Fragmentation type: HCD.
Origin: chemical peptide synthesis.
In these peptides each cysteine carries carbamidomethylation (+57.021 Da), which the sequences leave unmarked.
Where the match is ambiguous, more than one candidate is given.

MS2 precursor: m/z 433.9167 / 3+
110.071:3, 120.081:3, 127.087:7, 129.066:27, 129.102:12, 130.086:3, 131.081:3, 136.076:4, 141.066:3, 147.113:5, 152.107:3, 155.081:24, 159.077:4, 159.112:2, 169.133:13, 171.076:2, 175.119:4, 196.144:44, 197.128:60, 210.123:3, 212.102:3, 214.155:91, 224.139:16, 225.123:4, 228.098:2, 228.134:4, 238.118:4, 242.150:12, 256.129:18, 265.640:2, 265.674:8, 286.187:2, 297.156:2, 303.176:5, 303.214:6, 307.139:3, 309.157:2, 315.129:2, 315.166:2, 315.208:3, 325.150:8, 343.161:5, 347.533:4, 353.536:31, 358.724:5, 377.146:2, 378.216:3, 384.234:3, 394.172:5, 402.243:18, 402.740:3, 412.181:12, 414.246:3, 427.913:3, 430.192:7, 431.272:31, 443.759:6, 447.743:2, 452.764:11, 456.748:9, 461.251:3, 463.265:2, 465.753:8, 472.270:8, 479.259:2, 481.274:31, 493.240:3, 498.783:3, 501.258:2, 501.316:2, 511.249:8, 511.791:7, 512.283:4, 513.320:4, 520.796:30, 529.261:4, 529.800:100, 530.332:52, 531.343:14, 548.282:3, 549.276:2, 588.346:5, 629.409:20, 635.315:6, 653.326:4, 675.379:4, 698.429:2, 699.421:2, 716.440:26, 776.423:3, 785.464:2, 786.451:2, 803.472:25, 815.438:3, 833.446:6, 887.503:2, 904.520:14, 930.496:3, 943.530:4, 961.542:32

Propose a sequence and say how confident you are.
QIPGTSSVVQRK, probability 99%

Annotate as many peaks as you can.
- 127.087: internal-PG-CO
- 129.102: y1-H2O
- 130.086: y1-NH3
- 131.081: internal-GT-CO
- 141.066: internal-GT-H2O
- 147.113: y1
- 155.081: internal-PG
- 159.077: internal-GT
- 214.155: a2
- 224.139: b2-H2O
- 225.123: b2-NH3
- 228.134: internal-VQ
- 238.118: internal-PGT-H2O
- 242.150: b2
- 256.129: internal-PGT
- 265.674: y4++
- 286.187: y2-NH3
- 303.214: y2
- 315.208: y5++
- 343.161: internal-PGTS
- 353.536: y10+++
- 358.724: y6++
- 378.216: b4-H2O
- 384.234: internal-VQR
- 402.243: y7++
- 414.246: y3-NH3
- 427.913: prec-H2O+++
- 430.192: internal-PGTSS
- 431.272: y3
- 443.759: y8-H2O++
- 452.764: y8++
- 472.270: y9-H2O++
- 479.259: b5-H2O
- 481.274: y9++
- 520.796: y10-H2O++
- 529.261: internal-PGTSSV
- 529.800: y10++
- 629.409: y5
- 653.326: b7-H2O
- 698.429: y6-H2O
- 699.421: y6-NH3
- 716.440: y6
- 785.464: y7-H2O
- 786.451: y7-NH3
- 803.472: y7
- 904.520: y8
- 943.530: y9-H2O
- 961.542: y9